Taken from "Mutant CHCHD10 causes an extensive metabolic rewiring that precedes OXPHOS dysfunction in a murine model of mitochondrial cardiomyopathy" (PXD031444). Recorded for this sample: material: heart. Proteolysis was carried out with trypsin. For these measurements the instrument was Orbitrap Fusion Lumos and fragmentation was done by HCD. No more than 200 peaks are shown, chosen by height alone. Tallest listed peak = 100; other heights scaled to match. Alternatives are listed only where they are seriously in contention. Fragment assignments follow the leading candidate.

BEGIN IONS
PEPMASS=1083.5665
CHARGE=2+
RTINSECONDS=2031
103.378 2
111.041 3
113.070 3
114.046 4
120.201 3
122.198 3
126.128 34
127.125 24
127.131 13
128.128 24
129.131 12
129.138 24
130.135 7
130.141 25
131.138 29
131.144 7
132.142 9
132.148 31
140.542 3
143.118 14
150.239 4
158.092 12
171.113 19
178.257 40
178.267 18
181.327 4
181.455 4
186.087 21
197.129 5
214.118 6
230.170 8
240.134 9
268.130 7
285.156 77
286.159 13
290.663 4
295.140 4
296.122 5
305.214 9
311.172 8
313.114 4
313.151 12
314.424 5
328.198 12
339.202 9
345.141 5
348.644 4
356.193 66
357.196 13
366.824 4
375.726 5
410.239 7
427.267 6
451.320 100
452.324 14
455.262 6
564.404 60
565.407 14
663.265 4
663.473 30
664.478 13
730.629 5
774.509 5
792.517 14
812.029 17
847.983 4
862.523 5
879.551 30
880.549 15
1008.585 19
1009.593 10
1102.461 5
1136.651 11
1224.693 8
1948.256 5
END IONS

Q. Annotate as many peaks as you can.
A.
* 451.320 = y1 +K(tmtpro)
* 564.404 = y2 +I
* 663.473 = y3 +V
* 792.517 = y4 +E
* 879.551 = y5 +S
* 1008.585 = y6 +E
* 1136.651 = y7 +Q
* 171.113 = b2 +AV
* 285.156 = b3 +N
* 356.193 = b4 +A
* 455.262 = b5 +V
* 774.509 = y4-H2O
* 862.523 = y5-NH3
* 268.130 = b3-NH3
* 143.118 = a2
* 328.198 = a4
* 427.267 = a5
* 158.092 = internal NA-CO
* 186.087 = internal NA
* 214.118 = internal VN
* 345.141 = internal SQE
* 305.214 = cleaved tag
* 126.128 = tag reporter
* 127.125 = tag reporter
* 127.131 = tag reporter
* 128.128 = tag reporter
* 129.131 = tag reporter
* 129.138 = tag reporter
* 130.135 = tag reporter
* 130.141 = tag reporter
* 131.138 = tag reporter
* 131.144 = tag reporter
* 132.142 = tag reporter
* 132.148 = tag reporter
* 286.159 = b3 iso1
* 357.196 = b4 iso1
* 452.324 = y1 iso1
* 565.407 = y2 iso1
* 664.478 = y3 iso1
* 880.549 = y5 iso1
* 1009.593 = y6 iso1

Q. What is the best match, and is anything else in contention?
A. AVNAVGTSENSQESEVIK(tmtpro) (99%)

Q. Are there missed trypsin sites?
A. Count: 0.

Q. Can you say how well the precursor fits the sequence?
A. Since the calculated m/z is 1083.5641, the error works out to +2.2 ppm.